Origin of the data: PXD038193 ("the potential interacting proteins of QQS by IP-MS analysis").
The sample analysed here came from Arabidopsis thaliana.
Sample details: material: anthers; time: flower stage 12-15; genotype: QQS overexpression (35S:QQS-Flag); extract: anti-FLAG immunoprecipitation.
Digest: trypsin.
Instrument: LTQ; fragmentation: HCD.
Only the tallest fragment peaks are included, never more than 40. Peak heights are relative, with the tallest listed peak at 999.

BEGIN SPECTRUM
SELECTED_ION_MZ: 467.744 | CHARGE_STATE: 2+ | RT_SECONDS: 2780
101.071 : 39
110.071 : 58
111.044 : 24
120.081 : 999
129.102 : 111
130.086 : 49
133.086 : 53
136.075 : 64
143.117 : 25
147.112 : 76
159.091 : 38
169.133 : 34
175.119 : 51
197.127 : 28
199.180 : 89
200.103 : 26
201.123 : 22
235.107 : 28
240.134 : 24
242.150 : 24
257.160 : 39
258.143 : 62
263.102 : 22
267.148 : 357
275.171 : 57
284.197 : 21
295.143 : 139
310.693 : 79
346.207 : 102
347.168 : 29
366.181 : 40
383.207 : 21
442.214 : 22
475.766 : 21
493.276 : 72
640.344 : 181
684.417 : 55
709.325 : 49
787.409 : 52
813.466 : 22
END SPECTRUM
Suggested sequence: FFFFAQK [0.99]
Modifications: none; Theoretical neutral mass: 933.4749 Da; Cleavages seen: 6 of 6; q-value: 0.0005; Neutral mass: 933.473 Da; Stretches of unproven order: none
Matched peaks: {"imm(Q)": 101.071, "imm(F)": 120.081, "y1-H2O+": 129.102, "y1-NH3+": 130.086, "y1+": 147.112, "AQ internal": 200.103, "y2-H2O+": 257.160, "y2-NH3+": 258.143, "a2+": 267.148, "y2+": 275.171, "b2+": 295.143, "y3+": 346.207, "FAQ internal": 347.168, "FFA internal": 366.181, "b3+": 442.214, "y4+": 493.276, "y5+": 640.344, "y6+": 787.409}